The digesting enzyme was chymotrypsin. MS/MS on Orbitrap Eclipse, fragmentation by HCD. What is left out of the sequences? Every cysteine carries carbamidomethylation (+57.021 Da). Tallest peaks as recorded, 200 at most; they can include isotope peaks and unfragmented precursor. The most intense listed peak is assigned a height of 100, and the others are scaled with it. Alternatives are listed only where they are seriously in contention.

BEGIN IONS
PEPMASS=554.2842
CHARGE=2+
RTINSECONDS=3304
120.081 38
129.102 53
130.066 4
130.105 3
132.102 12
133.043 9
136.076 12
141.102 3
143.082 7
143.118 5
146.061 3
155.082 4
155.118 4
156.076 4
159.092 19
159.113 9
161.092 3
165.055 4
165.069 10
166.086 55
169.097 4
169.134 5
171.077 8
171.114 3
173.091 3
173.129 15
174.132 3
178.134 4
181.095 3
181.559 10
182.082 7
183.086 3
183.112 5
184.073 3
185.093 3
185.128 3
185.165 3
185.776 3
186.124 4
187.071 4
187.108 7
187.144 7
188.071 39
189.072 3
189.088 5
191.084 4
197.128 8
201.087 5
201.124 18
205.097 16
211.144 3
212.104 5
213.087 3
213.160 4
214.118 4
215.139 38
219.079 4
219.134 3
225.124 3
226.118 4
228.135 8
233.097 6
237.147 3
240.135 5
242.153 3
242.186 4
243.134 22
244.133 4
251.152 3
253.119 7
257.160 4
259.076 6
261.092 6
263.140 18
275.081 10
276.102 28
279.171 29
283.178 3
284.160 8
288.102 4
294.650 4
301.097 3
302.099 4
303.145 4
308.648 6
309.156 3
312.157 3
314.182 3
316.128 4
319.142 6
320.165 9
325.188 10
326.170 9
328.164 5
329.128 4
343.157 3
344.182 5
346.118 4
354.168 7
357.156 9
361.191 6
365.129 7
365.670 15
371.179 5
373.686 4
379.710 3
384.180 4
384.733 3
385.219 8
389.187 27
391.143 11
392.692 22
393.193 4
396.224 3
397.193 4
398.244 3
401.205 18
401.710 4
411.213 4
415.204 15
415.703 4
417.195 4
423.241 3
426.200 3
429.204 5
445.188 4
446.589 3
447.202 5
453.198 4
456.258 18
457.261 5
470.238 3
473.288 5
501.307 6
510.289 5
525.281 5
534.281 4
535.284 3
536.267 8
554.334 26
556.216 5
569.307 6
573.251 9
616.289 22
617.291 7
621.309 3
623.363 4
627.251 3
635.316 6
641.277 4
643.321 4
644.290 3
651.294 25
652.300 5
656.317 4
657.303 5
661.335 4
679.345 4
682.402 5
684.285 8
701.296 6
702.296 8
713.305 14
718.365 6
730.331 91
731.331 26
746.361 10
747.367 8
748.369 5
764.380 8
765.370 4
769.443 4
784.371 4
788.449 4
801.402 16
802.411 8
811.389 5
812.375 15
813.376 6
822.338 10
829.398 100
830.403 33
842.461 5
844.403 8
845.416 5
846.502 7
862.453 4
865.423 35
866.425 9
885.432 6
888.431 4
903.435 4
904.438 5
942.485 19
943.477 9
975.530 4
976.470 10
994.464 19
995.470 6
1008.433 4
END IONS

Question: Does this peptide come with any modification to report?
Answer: None to report.

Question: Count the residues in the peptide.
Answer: Its length is 10 residues.

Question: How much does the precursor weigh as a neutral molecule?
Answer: 1106.554 Da, found by subtracting 1.00728 from the m/z and multiplying the difference by 2.

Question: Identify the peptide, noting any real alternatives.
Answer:
* KQGAACNVLF (confidence 99%)

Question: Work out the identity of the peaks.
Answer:
y1: 166.086
y2: 279.171
b2: 257.160
b3: 314.182
b4: 385.219
b5: 456.258
b6: 616.289
b6 2+: 308.648
b7: 730.331
b7 2+: 365.670
b8: 829.398
b8 2+: 415.204
b9: 942.485
b2-NH3: 240.135
b7-NH3: 713.305
b7-NH3 2+: 357.156
b8-H2O: 811.389
b8-NH3: 812.375
a8: 801.402
int QGAA: 328.164
int ACN: 346.118
int ACNV: 445.188
imm. F: 120.081
imm. C(cam): 133.043
b8 2+ isotope: 415.703
b5 isotope: 457.261
b6 isotope: 617.291
b7 isotope: 731.331
a8 isotope: 802.411
b8-NH3 isotope: 813.376
b8 isotope: 830.403

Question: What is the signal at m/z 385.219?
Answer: Peak m/z 385.219 -> b4: the first 4 residues (KQGA), charge 1+.

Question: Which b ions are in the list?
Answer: b2, b3, b4, b5, b6, b7, b8 and b9.

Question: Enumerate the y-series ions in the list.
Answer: y1 and y2.

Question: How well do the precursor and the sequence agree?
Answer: Calculated m/z: 554.2844; error: -0.4 ppm.